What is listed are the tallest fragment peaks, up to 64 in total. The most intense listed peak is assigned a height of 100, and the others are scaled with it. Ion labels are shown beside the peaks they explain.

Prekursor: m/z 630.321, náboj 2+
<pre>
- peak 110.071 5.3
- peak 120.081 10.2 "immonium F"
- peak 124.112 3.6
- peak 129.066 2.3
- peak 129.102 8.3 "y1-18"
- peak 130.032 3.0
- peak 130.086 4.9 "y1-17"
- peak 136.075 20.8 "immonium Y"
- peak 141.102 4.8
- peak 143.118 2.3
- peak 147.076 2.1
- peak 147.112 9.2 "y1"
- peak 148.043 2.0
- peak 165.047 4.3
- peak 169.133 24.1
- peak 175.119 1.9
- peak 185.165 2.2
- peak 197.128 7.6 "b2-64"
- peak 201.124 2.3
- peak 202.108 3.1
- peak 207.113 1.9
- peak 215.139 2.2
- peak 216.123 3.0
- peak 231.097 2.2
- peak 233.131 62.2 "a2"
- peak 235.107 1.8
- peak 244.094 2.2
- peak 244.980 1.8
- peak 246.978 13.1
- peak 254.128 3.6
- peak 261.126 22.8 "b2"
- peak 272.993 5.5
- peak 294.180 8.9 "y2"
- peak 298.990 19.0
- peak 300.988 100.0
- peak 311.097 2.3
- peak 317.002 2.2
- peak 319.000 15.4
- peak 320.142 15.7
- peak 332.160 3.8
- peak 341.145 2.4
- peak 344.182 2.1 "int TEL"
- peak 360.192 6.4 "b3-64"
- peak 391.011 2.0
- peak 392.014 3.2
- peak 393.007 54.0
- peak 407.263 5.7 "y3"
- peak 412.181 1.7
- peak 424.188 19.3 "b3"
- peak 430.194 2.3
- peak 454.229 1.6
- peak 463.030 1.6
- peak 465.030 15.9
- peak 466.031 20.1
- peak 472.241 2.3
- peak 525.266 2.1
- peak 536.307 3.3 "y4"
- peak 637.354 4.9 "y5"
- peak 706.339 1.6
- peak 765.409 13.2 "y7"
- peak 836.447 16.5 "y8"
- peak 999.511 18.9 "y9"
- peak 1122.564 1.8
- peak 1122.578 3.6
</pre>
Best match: M[Oxidation]LYAGATELFK
P(correct): 0.99
Theoretical neutral mass: 1258.6268 Da
Share of listed intensity explained: 40%
Bond coverage: 8 of 10
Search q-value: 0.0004
Protein: Aim7 protein (DASC09_018210, A0AAV5QIJ4)
Position in protein: 103-113
Observed mass: 1258.627 Da
Order taken from the database: M1-L2, G5-A6

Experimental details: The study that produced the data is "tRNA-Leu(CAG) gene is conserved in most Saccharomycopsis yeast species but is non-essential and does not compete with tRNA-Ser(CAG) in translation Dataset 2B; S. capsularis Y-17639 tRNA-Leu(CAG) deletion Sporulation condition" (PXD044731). This one is from Saccharomycopsis capsularis. Conditions of this sample: strain: NRRL Y-17639; genotype: tRNA-Leu(CAG) deletion; material: cells; treatment: sporulation condition; medium: YM agar; time: 24 days at 25 °C. Protein cleavage by trypsin. Spectra from Q Exactive. Fragment m/z values are singly charged equivalents where a charge could be assigned, and as recorded otherwise.